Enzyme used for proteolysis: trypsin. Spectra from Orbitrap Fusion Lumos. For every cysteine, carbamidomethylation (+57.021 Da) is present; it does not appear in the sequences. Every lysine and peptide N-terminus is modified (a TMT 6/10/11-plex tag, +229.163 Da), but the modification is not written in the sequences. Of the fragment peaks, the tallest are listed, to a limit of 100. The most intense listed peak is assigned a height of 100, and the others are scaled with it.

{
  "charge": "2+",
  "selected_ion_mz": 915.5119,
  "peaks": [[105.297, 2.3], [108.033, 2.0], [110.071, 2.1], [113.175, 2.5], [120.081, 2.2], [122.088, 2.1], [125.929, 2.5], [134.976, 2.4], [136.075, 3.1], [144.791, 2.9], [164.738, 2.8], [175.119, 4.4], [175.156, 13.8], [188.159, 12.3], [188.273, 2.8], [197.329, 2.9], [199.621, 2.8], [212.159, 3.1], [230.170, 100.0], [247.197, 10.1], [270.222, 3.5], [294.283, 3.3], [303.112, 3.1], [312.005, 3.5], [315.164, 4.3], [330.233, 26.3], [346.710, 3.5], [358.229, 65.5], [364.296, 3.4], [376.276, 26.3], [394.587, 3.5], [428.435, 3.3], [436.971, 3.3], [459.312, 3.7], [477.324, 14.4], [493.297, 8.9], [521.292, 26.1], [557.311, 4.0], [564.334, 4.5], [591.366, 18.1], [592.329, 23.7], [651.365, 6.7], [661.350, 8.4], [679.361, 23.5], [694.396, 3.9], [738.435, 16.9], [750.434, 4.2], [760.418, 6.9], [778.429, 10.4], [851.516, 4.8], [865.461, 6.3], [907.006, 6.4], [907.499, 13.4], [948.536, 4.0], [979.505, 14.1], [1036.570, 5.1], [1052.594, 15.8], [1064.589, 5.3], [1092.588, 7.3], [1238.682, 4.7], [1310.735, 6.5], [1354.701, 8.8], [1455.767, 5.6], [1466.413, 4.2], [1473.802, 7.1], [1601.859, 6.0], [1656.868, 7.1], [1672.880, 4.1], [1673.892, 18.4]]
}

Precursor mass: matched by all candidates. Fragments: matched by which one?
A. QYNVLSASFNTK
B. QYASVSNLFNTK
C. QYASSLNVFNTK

Answer B: QYASVSNLFNTK.

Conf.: 99%
Ions assigned: 120.081 is F immonium, 136.075 is Y immonium, 230.170 is intact tag, 315.164 is int(SNL), 330.233 is a(1), 358.229 is b(1), 376.276 is y(1), 459.312 is y(2)-H2O, 477.324 is y(2), 493.297 is a(2), 521.292 is b(2), 564.334 is a(3), 591.366 is y(3), 592.329 is b(3), 651.365 is a(4), 661.350 is b(4)-H2O, 679.361 is b(4), 738.435 is y(4), 750.434 is a(5), 760.418 is b(5)-H2O, 778.429 is b(5), 851.516 is y(5), 865.461 is b(6), 907.006 is parent-NH3++, 948.536 is y(6)-NH3, 979.505 is b(7), 1052.594 is y(7), 1064.589 is a(8), 1092.588 is b(8), 1455.767 is y(11)-NH3